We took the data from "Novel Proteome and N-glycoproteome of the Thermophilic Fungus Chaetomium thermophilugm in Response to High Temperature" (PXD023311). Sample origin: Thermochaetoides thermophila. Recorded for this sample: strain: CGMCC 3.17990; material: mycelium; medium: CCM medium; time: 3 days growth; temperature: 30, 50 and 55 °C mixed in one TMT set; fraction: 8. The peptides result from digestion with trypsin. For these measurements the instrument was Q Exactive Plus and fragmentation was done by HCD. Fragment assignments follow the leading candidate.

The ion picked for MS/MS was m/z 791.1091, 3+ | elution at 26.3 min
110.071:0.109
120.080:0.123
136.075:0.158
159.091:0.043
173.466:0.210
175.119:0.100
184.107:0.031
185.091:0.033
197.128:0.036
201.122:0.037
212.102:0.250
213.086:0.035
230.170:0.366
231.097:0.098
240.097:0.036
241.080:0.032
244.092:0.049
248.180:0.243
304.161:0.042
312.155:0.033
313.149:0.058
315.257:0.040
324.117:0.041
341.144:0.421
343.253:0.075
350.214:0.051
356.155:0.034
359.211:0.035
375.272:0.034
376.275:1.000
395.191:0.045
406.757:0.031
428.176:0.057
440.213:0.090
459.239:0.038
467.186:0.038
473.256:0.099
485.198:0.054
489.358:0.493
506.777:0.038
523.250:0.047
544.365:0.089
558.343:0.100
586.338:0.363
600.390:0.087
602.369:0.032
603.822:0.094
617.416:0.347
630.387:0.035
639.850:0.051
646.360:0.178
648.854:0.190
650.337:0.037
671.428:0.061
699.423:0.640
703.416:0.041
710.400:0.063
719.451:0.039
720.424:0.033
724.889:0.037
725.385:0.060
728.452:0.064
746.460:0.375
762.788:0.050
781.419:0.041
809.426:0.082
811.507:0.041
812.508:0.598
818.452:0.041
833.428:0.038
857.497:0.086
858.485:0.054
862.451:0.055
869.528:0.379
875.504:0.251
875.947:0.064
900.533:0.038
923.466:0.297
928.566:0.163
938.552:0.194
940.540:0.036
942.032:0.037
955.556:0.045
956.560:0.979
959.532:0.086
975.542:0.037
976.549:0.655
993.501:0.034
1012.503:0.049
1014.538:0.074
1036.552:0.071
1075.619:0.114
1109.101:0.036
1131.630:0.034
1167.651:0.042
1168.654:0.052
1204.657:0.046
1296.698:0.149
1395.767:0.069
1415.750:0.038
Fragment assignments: internal PN-28 184.11 | internal SP 185.09 | internal VT 201.12 | internal PN 212.10 | internal TE-18 213.09 | cleaved tag 230.17 | internal TE 231.10 | internal NE 244.09 | internal PNE 341.14 | internal GSPN 356.16 | b1 359.21 | y1 376.28 | internal SPNE 428.18 | internal PNEV 440.21 | b2 473.26 | y2 489.36 | a3 558.34 | b3 586.34 | y3-17 600.39 | y3 617.42 | a4 671.43 | b4 699.42 | y4-18 728.45 | y4 746.46 | b5 812.51 | y5-18 857.50 | b6 869.53 | y5 875.50 | a7 928.57 | b7-18 938.55 | b7 956.56 | y6-17 959.53 | y6 976.55 | y7 1075.62 | b9 1167.65 | b9+i 1168.65 | y8 1204.66 | b10 1296.70 | b11 1395.77 | y10 1415.75
Peptide: (+229.16)-ENILLGSPNEVTEEQIK(+229.16)
Confidence: 99%
PTMs: a TMT 6/10/11-plex tag on the N-terminus and a TMT 6/10/11-plex tag on K17; Elemental formula: C98[13C]8H177N23[15N]2O35; Precursor error: +0.3 ppm; Bond coverage: 15 of 16; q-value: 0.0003; From protein: Mating factor A secretion protein STE6-like protein (CTHT_0025690, G0S617); Protein positions: 1202-1218; Neutral mass: 2370.305 Da; Order taken from the database: P8-N9